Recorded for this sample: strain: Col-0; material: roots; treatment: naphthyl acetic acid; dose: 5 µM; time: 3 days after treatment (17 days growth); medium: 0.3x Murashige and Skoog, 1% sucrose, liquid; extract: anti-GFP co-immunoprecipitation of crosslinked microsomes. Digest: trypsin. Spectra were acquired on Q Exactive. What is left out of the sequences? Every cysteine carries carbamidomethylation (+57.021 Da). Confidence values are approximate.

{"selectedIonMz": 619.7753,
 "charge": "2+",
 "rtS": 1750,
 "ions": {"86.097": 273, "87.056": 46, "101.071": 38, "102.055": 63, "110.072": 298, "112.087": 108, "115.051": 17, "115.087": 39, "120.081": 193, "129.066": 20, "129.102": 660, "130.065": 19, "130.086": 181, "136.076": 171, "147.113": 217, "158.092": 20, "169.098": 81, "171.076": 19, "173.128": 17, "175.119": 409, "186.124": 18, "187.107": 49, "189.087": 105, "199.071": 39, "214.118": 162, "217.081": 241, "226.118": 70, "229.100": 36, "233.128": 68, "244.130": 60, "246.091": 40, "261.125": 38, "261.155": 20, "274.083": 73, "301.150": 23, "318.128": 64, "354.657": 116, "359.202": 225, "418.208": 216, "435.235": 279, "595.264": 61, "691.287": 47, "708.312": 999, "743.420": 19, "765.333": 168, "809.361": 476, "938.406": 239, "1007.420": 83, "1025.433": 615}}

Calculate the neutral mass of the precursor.
The m/z less the proton mass (1.00728), all multiplied by 2, is 1237.536 Da.

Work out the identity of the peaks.
175.119 y(1) +R, 435.235 y(3) +PY, 595.264 y(4) +C, 708.312 y(5) +P(+15.99), 354.657 y(5)++, 809.361 y(6) +T, 938.406 y(7) +E, 1025.433 y(8) +S, 115.051 b(2) +GG, 214.118 b(3) +V, 301.150 b(4) +S, 158.092 y(1)-NH3, 418.208 y(3)-NH3, 691.287 y(5)-NH3, 1007.420 y(8)-H2O, 87.056 a(2), 186.124 a(3), 169.098 int(VS-H2O), 187.107 int(VS), 189.087 int(SE-CO), 199.071 int(SE-H2O), 217.081 int(SE), 226.118 int(GVS-H2O), 233.128 int(PY-CO), 244.130 int(GVS), 246.091 int(P(+15.99)C-CO), 261.125 int(PY), 274.083 int(P(+15.99)C), 318.128 int(SET), 102.055 imm(E), 112.087 imm(R-NH3), 136.076 imm(Y)

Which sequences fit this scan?
GGVSETP(+15.99)CPYR [high, 90%]

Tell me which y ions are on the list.
y1, y3, y4, y5, y6, y7 and y8.